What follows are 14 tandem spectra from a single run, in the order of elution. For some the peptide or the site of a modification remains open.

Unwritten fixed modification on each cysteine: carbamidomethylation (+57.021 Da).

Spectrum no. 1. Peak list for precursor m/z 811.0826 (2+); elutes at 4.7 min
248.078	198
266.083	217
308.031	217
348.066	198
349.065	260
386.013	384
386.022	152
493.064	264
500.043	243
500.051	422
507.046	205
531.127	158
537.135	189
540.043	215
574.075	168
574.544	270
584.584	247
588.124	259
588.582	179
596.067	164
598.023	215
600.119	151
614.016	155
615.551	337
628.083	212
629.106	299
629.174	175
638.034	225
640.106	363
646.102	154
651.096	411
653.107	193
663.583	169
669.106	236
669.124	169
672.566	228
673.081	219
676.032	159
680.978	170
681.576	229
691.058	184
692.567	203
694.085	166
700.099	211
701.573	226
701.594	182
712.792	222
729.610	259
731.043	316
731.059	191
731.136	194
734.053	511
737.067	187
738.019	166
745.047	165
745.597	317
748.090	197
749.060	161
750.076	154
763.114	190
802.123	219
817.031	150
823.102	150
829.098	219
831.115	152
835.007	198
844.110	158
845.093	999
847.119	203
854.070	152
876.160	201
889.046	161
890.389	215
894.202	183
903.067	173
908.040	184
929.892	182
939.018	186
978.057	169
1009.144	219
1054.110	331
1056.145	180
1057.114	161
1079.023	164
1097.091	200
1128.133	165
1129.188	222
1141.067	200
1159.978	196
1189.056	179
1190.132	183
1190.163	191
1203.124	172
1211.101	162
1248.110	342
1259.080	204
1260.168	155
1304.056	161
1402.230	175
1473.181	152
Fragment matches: none
Plausible peptides: no confident match
Precursor neutral mass: 1620.151 Da

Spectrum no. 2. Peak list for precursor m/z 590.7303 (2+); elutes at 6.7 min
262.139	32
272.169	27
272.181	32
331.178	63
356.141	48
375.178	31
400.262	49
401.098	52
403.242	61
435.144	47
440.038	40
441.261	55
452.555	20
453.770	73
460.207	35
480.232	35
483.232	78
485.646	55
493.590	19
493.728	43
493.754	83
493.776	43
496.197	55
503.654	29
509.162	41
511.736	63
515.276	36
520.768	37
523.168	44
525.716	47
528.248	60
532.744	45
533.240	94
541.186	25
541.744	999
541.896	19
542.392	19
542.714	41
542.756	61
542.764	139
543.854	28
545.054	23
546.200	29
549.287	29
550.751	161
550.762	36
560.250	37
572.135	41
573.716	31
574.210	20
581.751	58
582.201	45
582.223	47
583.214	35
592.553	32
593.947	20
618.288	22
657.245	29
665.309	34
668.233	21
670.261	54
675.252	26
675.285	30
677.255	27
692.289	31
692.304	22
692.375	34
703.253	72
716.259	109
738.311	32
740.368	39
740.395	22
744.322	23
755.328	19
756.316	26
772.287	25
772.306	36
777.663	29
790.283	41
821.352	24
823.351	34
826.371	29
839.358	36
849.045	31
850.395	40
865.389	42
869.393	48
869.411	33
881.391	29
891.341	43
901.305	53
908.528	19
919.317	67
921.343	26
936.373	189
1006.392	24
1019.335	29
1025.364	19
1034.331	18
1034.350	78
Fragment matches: 262.139 [y(2) +DK], 703.253 [b(5)], 790.283 [b(6) +S], 919.317 [b(7) +E], 1034.350 [b(8) +D], 460.207 [y(4)-H2O], 839.358 [y(7)-H3PO4], 692.304 [b(6)-H3PO4], 821.352 [b(7)-H3PO4], 901.305 [b(7)-H2O], 936.373 [b(8)-H3PO4], 509.162 [b(8)-NH3^2], 675.252 [a(5)], 541.744 [precursor-H3PO4^2], 582.223 [precursor-NH3^2]
Plausible peptides:
- RSES[+79.9663]YSEDK - tentative, 50%
- RS[+79.9663]ESYSEDK - speculative, 30%
- RSESY[+79.9663]SEDK - speculative, 10%
- RSESYS[+79.9663]EDK - speculative, 5%
The doubt is over which residue is modified.
Source protein: Biorientation of chromosomes in cell division protein 1-like 1 (BOD1L1, Q8NFC6)
Position in protein: 867-875
Precursor neutral mass: 1179.446 Da

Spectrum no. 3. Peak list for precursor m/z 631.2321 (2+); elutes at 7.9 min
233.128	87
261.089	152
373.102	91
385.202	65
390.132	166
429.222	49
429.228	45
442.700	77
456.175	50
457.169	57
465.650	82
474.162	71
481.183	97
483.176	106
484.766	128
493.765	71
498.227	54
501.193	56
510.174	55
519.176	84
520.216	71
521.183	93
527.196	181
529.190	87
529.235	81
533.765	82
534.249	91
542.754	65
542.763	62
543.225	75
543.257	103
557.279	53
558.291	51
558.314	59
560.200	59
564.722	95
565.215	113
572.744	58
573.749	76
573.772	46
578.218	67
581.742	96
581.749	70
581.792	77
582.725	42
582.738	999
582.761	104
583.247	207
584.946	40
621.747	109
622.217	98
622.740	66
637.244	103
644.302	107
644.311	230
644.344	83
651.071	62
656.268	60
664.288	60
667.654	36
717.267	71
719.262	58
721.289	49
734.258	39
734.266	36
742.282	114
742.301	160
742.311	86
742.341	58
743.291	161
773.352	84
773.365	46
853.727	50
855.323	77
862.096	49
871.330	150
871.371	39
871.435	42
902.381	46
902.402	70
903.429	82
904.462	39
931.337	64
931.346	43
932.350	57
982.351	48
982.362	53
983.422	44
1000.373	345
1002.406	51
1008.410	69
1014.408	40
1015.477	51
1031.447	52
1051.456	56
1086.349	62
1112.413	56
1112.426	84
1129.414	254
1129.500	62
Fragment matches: none
Plausible peptides: unknown
Precursor neutral mass: 1260.450 Da

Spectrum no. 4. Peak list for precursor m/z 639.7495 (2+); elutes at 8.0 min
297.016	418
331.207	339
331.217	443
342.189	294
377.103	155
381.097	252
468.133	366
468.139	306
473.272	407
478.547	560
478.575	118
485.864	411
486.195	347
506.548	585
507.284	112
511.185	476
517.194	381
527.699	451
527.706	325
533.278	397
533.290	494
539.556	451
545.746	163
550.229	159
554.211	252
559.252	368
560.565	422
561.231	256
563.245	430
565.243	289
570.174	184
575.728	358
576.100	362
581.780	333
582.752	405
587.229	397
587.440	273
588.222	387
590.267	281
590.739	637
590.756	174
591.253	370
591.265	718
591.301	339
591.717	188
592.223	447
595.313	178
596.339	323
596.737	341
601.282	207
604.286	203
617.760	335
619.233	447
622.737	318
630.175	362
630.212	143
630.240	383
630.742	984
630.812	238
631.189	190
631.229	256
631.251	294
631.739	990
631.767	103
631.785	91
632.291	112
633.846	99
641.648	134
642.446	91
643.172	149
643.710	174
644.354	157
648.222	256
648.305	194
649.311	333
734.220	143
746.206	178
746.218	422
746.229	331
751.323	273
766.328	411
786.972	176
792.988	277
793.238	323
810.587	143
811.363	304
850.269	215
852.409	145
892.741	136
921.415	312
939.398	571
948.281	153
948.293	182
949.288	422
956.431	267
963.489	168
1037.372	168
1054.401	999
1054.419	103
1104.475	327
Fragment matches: 331.217 [y(2) +RR], 533.278 [y(4) +SD], 648.305 [y(5) +D], 811.363 [y(6) +Y], 1054.401 [y(7) +Y[+79.9663]], 527.706 [y(7)^2], 468.133 [b(3) +SHY[+79.9663]], 631.189 [b(4) +Y], 746.218 [b(5) +D], 948.281 [b(7) +SD], 1037.372 [y(7)-NH3], 587.229 [y(8)-H2O^2], 590.756 [precursor-H3PO4^2], 630.742 [precursor-H2O^2], 631.229 [precursor-NH3^2]
Plausible peptides:
- SHY[+79.9663]YDSDRR - good, 90%
- SHYY[+79.9663]DSDRR - speculative, 5%
The doubt is over which residue is modified.
Mods: phosphorylation on Y3
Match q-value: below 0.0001
Source protein: Histone-lysine N-methyltransferase SETD2 (SETD2, Q9BYW2)
Position in protein: 425-433
Precursor neutral mass: 1277.484 Da

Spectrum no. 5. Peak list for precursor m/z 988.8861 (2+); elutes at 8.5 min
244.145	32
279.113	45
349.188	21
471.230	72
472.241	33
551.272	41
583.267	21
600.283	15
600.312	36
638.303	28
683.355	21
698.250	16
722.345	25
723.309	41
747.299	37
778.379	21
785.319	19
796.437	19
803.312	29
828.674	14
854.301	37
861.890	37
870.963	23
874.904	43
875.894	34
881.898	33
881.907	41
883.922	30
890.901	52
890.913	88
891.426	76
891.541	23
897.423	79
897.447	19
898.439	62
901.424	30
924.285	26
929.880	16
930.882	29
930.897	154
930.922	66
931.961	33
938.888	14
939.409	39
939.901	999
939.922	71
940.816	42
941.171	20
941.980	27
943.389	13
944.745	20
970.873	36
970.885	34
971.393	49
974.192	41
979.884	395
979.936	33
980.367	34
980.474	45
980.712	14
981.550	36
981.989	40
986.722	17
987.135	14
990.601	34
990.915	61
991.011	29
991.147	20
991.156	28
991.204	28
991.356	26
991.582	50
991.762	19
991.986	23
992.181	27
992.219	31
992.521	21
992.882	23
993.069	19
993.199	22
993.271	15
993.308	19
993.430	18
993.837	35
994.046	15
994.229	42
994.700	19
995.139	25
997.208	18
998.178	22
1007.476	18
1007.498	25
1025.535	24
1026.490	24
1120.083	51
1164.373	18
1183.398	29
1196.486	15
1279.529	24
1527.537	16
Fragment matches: 349.188 [y(3) +SSR], 551.272 [y(5) +TT], 638.303 [y(6) +S], 897.423 [y(9) +TGT], 1279.529 [y(12) +SS[+79.9663]Q], 698.250 [b(6)], 1527.537 [b(14)], 244.145 [y(2)-H2O], 722.345 [y(7)-NH3], 778.379 [y(8)-H2O], 1007.476 [y(10)-H2O], 471.230 [b(5)-H3PO4], 600.283 [b(6)-H3PO4], 854.301 [b(8)-H3PO4], 1164.373 [b(10)-NH3], 939.901 [precursor-H3PO4^2], 979.884 [precursor-H2O^2], 980.367 [precursor-NH3^2]
Plausible peptides:
- S[+79.9663]RTGSESS[+79.9663]QTGTSTTSSR - speculative, 30%
- S[+79.9663]RTGSES[+79.9663]SQTGTSTTSSR - speculative, 20%
- SRTGS[+79.9663]ESS[+79.9663]QTGTSTTSSR - speculative, 15%
- SRTGS[+79.9663]ES[+79.9663]SQTGTSTTSSR - speculative, 10%
The doubt is over which residue is modified.
Precursor neutral mass: 1975.758 Da

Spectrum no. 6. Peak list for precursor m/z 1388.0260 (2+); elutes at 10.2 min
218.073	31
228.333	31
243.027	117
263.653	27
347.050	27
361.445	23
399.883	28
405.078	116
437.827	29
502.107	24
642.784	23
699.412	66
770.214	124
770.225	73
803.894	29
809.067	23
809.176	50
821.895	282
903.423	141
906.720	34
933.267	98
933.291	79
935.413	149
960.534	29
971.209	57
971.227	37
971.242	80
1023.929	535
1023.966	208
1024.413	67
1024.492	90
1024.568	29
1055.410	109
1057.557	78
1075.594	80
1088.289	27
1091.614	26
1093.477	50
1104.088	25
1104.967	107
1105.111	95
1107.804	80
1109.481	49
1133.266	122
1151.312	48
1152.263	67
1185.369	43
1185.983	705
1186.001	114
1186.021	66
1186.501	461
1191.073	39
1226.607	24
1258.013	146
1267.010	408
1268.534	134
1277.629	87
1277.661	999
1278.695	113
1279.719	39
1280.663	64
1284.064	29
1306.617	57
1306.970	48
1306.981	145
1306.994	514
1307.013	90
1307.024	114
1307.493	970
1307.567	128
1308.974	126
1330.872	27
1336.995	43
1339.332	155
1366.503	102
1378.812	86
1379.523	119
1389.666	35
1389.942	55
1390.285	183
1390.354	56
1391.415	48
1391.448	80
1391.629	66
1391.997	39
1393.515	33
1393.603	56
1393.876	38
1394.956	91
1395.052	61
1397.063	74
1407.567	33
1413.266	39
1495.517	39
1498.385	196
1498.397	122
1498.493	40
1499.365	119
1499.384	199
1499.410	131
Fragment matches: none
Plausible peptides: no reliable match
Precursor neutral mass: 2774.037 Da

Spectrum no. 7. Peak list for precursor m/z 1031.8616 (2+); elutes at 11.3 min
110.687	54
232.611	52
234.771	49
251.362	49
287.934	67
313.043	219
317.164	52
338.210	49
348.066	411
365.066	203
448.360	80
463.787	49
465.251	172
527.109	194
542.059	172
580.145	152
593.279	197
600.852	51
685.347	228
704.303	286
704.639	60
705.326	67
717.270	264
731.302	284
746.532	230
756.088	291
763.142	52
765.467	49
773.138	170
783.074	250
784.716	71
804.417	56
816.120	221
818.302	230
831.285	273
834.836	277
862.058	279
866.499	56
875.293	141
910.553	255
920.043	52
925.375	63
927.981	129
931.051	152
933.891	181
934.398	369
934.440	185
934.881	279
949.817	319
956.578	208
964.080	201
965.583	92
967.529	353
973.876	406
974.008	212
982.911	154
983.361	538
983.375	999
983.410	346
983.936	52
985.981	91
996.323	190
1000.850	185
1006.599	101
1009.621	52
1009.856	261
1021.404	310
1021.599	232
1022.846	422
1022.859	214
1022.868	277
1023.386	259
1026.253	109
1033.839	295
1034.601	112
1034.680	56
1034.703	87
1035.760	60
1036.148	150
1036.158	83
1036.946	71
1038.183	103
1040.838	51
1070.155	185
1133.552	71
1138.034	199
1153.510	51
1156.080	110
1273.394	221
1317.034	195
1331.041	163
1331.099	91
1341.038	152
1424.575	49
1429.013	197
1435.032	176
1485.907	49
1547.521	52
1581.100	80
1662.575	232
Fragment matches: none
Plausible peptides: none found
Precursor neutral mass: 2061.709 Da

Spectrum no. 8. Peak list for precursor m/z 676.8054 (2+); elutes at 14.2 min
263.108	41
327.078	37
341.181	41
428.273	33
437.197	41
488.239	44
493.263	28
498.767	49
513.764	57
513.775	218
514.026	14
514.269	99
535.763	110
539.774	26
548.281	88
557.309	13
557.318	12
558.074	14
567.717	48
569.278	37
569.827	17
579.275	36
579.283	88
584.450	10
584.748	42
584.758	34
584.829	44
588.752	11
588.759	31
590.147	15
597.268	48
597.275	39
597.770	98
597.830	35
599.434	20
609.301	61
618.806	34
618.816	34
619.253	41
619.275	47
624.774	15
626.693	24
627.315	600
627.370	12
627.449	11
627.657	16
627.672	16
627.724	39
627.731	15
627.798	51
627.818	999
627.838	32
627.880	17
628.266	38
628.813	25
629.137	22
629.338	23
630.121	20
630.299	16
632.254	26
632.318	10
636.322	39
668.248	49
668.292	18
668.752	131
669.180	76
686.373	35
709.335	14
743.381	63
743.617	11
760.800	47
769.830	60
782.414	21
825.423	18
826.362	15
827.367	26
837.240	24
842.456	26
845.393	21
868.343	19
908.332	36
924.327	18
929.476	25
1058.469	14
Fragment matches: none
Plausible peptides: no confident match
Precursor neutral mass: 1351.596 Da

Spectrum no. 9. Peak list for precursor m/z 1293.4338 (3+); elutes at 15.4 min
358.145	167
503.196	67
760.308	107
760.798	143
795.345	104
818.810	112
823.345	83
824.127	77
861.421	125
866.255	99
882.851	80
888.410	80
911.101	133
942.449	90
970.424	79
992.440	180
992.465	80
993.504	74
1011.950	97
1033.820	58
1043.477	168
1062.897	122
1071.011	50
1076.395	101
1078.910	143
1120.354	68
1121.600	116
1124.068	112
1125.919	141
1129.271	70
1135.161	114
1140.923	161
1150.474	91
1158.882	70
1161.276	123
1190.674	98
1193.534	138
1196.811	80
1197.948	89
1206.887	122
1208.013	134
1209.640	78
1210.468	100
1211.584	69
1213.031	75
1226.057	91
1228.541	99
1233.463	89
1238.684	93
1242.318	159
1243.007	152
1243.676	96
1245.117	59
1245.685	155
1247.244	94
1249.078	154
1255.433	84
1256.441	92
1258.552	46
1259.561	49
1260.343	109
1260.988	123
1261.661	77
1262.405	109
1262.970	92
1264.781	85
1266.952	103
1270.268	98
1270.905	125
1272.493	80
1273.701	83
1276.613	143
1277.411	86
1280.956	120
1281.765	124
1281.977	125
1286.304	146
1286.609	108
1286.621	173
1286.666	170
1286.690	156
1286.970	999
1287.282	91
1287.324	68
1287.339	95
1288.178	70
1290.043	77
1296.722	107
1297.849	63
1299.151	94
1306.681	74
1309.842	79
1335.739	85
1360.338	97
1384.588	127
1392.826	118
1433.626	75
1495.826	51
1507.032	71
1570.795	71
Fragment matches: none
Plausible peptides: no confident match
Precursor neutral mass: 3877.280 Da

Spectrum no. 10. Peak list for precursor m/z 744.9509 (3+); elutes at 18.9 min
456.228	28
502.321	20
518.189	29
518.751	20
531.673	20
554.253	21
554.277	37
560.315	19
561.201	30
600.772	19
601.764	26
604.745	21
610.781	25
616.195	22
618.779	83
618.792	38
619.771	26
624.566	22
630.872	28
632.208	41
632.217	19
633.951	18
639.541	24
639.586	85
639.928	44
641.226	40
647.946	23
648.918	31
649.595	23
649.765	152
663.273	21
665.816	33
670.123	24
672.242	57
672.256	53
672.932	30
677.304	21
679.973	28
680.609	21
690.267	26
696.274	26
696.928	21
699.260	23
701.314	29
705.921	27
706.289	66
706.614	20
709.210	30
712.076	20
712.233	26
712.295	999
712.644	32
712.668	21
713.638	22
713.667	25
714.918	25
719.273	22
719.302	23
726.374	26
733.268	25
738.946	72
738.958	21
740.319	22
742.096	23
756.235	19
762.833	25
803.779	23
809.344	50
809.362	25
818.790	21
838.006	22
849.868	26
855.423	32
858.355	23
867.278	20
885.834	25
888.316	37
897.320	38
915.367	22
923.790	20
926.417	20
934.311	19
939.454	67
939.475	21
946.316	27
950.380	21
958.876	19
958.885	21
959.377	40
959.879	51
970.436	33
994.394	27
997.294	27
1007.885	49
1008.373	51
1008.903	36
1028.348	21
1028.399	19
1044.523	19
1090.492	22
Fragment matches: none
Plausible peptides: unassigned
Precursor neutral mass: 2231.831 Da

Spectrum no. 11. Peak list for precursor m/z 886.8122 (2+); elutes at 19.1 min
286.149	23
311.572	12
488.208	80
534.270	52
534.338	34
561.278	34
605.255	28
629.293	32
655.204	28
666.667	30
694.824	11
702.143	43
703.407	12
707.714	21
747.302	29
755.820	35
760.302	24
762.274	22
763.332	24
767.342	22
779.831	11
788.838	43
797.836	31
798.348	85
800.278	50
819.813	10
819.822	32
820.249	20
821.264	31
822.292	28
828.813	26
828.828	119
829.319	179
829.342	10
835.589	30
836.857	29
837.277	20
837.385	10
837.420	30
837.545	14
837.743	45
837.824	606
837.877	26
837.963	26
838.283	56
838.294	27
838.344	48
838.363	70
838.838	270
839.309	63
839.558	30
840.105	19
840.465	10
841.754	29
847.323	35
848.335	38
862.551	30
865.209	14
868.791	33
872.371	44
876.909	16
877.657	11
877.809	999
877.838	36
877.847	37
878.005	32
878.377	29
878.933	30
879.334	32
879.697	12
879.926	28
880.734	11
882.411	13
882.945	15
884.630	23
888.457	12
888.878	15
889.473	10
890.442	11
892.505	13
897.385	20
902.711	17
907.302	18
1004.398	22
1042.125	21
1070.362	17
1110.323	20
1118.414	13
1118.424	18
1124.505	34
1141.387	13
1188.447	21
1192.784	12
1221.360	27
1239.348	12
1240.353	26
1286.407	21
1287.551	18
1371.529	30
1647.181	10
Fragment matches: 534.270 [y(4)], 837.385 [y(7) +SSE], 1118.414 [y(10) +GGS[+79.9663]], 822.292 [y(14)^2], 286.149 [b(2) +ER], 488.208 [b(4) +SD], 655.204 [b(5) +S[+79.9663]], 1110.323 [b(10)], 1239.348 [b(11) +E], 838.283 [b(8)-H3PO4], 1141.387 [b(11)-H3PO4], 1221.360 [b(11)-H2O], 837.824 [precursor-H3PO4^2], 877.809 [precursor-H2O^2]
Plausible peptides:
- ERSDS[+79.9663]GGS[+79.9663]SSEPFDR - fair, 75%
- ERS[+79.9663]DSGGS[+79.9663]SSEPFDR - speculative, 10%
- ERSDS[+79.9663]GGSS[+79.9663]SEPFDR - speculative, 5%
- ERSDS[+79.9663]GGSSS[+79.9663]EPFDR - speculative, 5%
The doubt is over which residue is modified.
Source protein: Protein PRRC2A (PRRC2A, P48634)
Position in protein: 757-771
Precursor neutral mass: 1771.610 Da

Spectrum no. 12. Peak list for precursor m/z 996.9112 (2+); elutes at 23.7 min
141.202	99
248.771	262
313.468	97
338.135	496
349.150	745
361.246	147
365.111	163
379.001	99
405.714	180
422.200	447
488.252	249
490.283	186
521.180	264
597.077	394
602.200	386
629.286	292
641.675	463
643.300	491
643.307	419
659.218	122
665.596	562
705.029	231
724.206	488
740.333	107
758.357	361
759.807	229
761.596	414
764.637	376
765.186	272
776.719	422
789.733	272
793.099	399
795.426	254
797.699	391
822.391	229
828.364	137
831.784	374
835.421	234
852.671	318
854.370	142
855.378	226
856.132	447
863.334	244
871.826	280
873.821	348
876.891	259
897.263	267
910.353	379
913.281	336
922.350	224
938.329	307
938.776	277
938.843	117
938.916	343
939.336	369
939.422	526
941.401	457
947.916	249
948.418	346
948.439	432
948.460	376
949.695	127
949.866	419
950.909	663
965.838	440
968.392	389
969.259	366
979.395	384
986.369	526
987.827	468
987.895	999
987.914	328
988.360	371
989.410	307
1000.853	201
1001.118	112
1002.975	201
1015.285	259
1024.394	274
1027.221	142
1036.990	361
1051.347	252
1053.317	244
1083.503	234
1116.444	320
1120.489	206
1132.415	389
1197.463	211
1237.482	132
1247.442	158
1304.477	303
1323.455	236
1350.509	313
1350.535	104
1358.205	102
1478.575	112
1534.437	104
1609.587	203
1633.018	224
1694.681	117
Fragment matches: 361.246 [y(3) +LTK], 490.283 [y(4) +E], 835.421 [y(7) +SEE], 1350.509 [y(11)], 1478.575 [y(12) +Q], 643.307 [b(6)], 1132.415 [y(9)-NH3], 855.378 [y(15)-H3PO4^2], 740.333 [b(7)-NH3], 947.916 [precursor-H3PO4^2], 987.895 [precursor-H2O^2], 948.418 [precursor-H3PO4^2 isotope]
Plausible peptides:
- NATDLQNSS[+79.9663]M[+15.9949]SEEELTK - tentative, 40%
- NATDLQNS[+79.9663]SM[+15.9949]SEEELTK - speculative, 35%
- NATDLQNSSM[+15.9949]S[+79.9663]EEELTK - speculative, 10%
The doubt is over which residue is modified.
Source protein: Peroxisomal biogenesis factor 19 (PEX19, P40855)
Position in protein: 139-155
Precursor neutral mass: 1991.808 Da

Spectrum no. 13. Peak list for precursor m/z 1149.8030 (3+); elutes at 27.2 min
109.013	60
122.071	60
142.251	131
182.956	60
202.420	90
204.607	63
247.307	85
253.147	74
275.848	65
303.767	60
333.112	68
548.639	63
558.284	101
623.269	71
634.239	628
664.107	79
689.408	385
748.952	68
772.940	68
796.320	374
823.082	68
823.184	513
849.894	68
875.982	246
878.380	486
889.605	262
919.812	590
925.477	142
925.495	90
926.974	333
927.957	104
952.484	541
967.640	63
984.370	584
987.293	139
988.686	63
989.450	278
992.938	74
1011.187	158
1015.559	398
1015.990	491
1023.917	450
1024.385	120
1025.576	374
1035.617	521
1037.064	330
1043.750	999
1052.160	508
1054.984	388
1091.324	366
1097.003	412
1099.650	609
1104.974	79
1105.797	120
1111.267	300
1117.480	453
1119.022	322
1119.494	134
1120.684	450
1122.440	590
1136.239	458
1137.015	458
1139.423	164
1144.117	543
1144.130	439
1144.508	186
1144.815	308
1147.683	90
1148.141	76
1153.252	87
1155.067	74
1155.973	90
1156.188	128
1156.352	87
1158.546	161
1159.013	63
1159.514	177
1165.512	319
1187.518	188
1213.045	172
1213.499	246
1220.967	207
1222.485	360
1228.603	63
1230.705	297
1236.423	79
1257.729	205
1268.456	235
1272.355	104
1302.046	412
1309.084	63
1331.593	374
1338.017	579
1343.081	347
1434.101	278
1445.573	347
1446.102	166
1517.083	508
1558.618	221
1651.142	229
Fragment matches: 558.284 [y(5)], 989.450 [y(10)], 1517.083 [y(28)^2], 1024.385 [b(8)], 1139.423 [b(9) +D], 634.239 [b(10)^2 +Q], 1445.573 [b(26)^2], 1651.142 [b(30)^2], 1213.045 [y(24)-H3PO4^2], 1220.967 [b(21)-H2O^2], 1144.130 [precursor-NH3^3]
Plausible peptides:
- REES[+79.9663]PMDVDQPS[+79.9663]PSAQDTQSIASDGTPQGEK - tentative, 50%
- REES[+79.9663]PMDVDQPSPSAQDTQS[+79.9663]IASDGTPQGEK - speculative, 15%
- REES[+79.9663]PMDVDQPSPS[+79.9663]AQDTQSIASDGTPQGEK - speculative, 10%
- REES[+79.9663]PMDVDQPSPSAQDTQSIASDGT[+79.9663]PQGEK - speculative, 5%
The doubt is over which residue is modified.
Precursor neutral mass: 3446.387 Da

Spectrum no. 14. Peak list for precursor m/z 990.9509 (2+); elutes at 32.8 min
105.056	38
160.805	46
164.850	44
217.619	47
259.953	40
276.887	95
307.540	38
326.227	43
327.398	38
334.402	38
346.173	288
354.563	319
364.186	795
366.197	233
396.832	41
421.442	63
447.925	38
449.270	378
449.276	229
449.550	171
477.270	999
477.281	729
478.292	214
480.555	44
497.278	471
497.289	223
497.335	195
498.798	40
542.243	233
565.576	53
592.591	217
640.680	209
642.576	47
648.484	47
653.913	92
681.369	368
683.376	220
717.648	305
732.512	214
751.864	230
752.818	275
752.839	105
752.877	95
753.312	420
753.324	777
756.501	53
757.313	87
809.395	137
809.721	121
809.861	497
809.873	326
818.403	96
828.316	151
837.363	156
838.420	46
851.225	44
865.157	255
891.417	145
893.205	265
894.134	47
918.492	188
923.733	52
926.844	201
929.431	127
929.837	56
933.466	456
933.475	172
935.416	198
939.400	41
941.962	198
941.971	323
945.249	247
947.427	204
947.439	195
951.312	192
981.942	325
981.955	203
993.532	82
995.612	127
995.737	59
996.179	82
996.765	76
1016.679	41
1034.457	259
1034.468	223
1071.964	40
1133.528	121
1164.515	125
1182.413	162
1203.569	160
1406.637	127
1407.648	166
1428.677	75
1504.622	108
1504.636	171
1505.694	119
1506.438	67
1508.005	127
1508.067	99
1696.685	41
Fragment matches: 497.278 [y(4)], 681.369 [y(6) +PS], 1034.468 [y(9) +VSS[+79.9663]], 1504.636 [y(13)], 752.818 [y(13)^2], 364.186 [b(3) +ISY], 477.270 [b(4) +I], 818.403 [b(7) +PDE], 947.439 [b(8) +E], 1133.528 [b(10) +VS], 1406.637 [y(13)-H3PO4], 346.173 [b(3)-H2O], 929.431 [b(8)-H2O], 449.276 [a(4)], 941.962 [precursor-H3PO4^2], 981.942 [precursor-H2O^2], 1407.648 [y(13)-H3PO4 isotope]
Plausible peptides:
- ISYIPDEEVSS[+79.9663]PSPPQR - fair, 70%
- ISYIPDEEVS[+79.9663]SPSPPQR - speculative, 25%
The doubt is over which residue is modified.
Source protein: Insulin-like growth factor 2 mRNA-binding protein 2 (IGF2BP2, Q9Y6M1)
Position in protein: 152-168
Precursor neutral mass: 1979.887 Da

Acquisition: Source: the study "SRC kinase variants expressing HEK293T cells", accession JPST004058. Sample source (organism): Homo sapiens. Sample conditions: strain: HEK293T; material: cell lysate; extract: TiO2 phosphopeptide enrichment. Cleavage enzyme: trypsin.